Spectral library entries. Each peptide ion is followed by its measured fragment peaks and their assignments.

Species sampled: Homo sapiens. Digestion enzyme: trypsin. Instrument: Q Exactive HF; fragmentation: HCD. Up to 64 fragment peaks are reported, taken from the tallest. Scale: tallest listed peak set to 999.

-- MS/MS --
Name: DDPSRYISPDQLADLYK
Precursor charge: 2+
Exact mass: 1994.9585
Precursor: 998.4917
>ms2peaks
mz 122.940 abund 95, mz 129.102 abund 608 [y1-H2O+], mz 130.086 abund 185 [y1-NH3+], mz 136.076 abund 415 [imm Y], mz 147.113 abund 752 [y1+], mz 206.508 abund 121, mz 249.160 abund 131, mz 300.157 abund 215 [LAD internal]
mz 303.047 abund 774, mz 310.177 abund 999 [y2+], mz 324.185 abund 110, mz 327.699 abund 123, mz 341.145 abund 264 [PDQ internal], mz 395.162 abund 111, mz 406.734 abund 112, mz 406.808 abund 126
mz 423.261 abund 603 [y3+], mz 445.753 abund 104, mz 538.287 abund 370 [y4+], mz 609.324 abund 350 [y5+], mz 617.342 abund 136 [PSRYI internal], mz 621.669 abund 133, mz 640.293 abund 268 [PDQLAD internal], mz 672.334 abund 131
mz 704.373 abund 176 [PSRYIS internal], mz 708.948 abund 190, mz 709.010 abund 243, mz 727.329 abund 213, mz 819.392 abund 122, mz 836.061 abund 118, mz 847.395 abund 639 [b7+], mz 850.467 abund 316 [y7+]
mz 883.457 abund 545 [y15++], mz 916.452 abund 360, mz 934.428 abund 611 [b8+], mz 1044.507 abund 122, mz 1062.547 abund 221 [y9+], mz 1146.504 abund 494 [b10+], mz 1149.577 abund 240 [y10+], mz 1228.630 abund 133
mz 1299.757 abund 122, mz 1343.660 abund 597, mz 1387.658 abund 179 [b12+], mz 1425.745 abund 155, mz 1432.002 abund 160, mz 1458.700 abund 261 [b13+], mz 1573.709 abund 533 [b14+], mz 1686.796 abund 324 [b15+]
mz 1850.906 abund 138
P(correct): 0.99

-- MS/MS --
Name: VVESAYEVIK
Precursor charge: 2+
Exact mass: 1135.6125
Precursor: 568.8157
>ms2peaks
mz 120.081 abund 217, mz 122.410 abund 72, mz 125.343 abund 75, mz 129.103 abund 478 [y1-H2O+], mz 130.050 abund 302, mz 136.076 abund 380 [imm Y], mz 147.077 abund 172, mz 147.113 abund 109 [y1+]
mz 147.588 abund 77, mz 149.086 abund 81, mz 151.984 abund 121, mz 152.683 abund 81, mz 156.077 abund 282, mz 156.615 abund 74, mz 158.081 abund 90, mz 160.043 abund 158
mz 166.613 abund 77, mz 171.149 abund 999 [a2+], mz 176.092 abund 319, mz 183.113 abund 86, mz 186.103 abund 117, mz 187.144 abund 304, mz 190.417 abund 76, mz 199.144 abund 312 [b2+]
mz 201.123 abund 266, mz 207.111 abund 184, mz 207.123 abund 930, mz 213.098 abund 115, mz 215.139 abund 123, mz 217.082 abund 130, mz 220.097 abund 149, mz 228.135 abund 78
mz 229.119 abund 171, mz 231.098 abund 106, mz 238.820 abund 80, mz 245.077 abund 118, mz 260.195 abund 85 [y2+], mz 263.146 abund 287, mz 293.113 abund 82, mz 303.044 abund 235
mz 318.127 abund 521, mz 359.264 abund 123 [y3+], mz 392.182 abund 99 [YEV internal], mz 402.212 abund 83, mz 406.646 abund 75, mz 406.786 abund 84, mz 406.817 abund 107, mz 407.188 abund 174
mz 451.181 abund 168 [ESAY internal], mz 488.304 abund 116 [y4+], mz 533.170 abund 145, mz 551.178 abund 85, mz 562.212 abund 81, mz 582.270 abund 172, mz 629.542 abund 85, mz 641.569 abund 103
mz 651.367 abund 90 [y5+], mz 756.313 abund 90, mz 762.379 abund 125, mz 809.443 abund 158 [y7+], mz 920.471 abund 138 [y8-H2O+], mz 935.398 abund 80, mz 938.480 abund 301 [y8+], mz 967.452 abund 81
P(correct): 0.99

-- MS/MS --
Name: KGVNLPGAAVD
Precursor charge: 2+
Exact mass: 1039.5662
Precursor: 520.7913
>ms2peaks
mz 120.081 abund 543, mz 129.103 abund 316, mz 130.050 abund 43, mz 134.045 abund 99 [y1+], mz 136.076 abund 135, mz 143.118 abund 124, mz 145.061 abund 35, mz 155.081 abund 41
mz 158.092 abund 43, mz 167.056 abund 69, mz 171.113 abund 81, mz 173.129 abund 142, mz 175.119 abund 58, mz 187.108 abund 57, mz 201.124 abund 115, mz 207.113 abund 71
mz 226.119 abund 121 [PGA internal], mz 233.113 abund 285 [y2+], mz 235.108 abund 48, mz 240.135 abund 34, mz 259.040 abund 153, mz 263.146 abund 71, mz 277.050 abund 78, mz 297.156 abund 143 [PGAA internal]
mz 299.062 abund 126, mz 301.059 abund 72, mz 303.056 abund 116, mz 313.086 abund 38, mz 340.080 abund 53, mz 341.082 abund 148, mz 357.076 abund 92, mz 359.094 abund 33
mz 375.087 abund 88, mz 377.103 abund 32, mz 382.209 abund 41 [b4-NH3+], mz 384.225 abund 32 [GVNL internal], mz 396.224 abund 42 [b9-NH3++], mz 423.035 abund 111, mz 425.251 abund 49, mz 439.119 abund 49
mz 484.324 abund 55 [a5+], mz 495.292 abund 73 [b5-NH3+], mz 497.257 abund 43, mz 512.320 abund 191 [b5+], mz 529.261 abund 56 [y6+], mz 538.336 abund 46, mz 581.339 abund 69, mz 583.357 abund 33
mz 598.306 abund 55, mz 666.395 abund 224 [b7+], mz 680.373 abund 34, mz 695.386 abund 34, mz 709.436 abund 35 [a8+], mz 711.395 abund 52, mz 720.405 abund 32 [b8-NH3+], mz 726.366 abund 38
mz 737.431 abund 538 [b8+], mz 757.422 abund 65, mz 763.444 abund 33, mz 780.473 abund 212 [a9+], mz 790.456 abund 51 [b9-H2O+], mz 791.443 abund 81 [b9-NH3+], mz 808.468 abund 999 [b9+], mz 823.417 abund 117
P(correct): 0.99